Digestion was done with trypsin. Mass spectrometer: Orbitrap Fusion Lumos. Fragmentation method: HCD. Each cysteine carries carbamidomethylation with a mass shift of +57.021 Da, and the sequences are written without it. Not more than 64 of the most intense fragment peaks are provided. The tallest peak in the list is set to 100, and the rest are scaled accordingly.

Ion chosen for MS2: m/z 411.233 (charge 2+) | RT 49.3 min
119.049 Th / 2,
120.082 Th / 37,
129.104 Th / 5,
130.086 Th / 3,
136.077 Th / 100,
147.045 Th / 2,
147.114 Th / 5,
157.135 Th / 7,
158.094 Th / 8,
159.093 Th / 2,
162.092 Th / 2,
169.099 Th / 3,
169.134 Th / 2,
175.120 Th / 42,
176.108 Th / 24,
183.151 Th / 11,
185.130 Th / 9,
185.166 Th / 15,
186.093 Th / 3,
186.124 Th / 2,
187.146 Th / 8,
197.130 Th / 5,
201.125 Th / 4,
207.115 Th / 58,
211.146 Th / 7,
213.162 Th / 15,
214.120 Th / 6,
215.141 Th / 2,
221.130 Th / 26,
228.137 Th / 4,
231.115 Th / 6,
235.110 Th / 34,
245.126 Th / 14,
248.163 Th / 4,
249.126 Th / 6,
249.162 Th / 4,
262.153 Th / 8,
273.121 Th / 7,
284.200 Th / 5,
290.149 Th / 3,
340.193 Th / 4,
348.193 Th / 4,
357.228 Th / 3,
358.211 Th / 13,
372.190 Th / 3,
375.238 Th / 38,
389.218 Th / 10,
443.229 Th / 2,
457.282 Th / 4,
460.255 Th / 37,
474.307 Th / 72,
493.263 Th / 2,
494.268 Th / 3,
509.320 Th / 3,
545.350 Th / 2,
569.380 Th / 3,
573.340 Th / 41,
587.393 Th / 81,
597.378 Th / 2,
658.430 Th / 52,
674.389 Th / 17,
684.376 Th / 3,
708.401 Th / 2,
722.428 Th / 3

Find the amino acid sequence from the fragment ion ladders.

Precursor m/z 411.233, charge 2+, neutral mass 820.451 Da.

From a start of water plus a proton (19.018), the y ions read from the C-terminal end:
y1 175.120: +156.102 = R
y2 290.149: +115.029 = D
y3 389.218: +99.069 = V
y4 460.255: +71.037 = A
y5 573.340: +113.085 = L/I
y6 674.389: +101.049 = T
From the end of the y ladder to the whole peptide (MH+): 147.07 = F

The peptide in the match is FTIAVDR, at 820.444 Da by calculation. Telling L from I takes more than these masses.

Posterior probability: 99%
Interpreted peaks:
175.120 y1
573.340 y5
460.255 y4
120.082 imm. F
221.130 a2
674.389 y6
389.218 y3
158.094 y1-17
273.121 y2-17
249.126 b2
231.115 b2-18
284.200 internal IAV
372.190 y3-17
290.149 y2
443.229 y4-17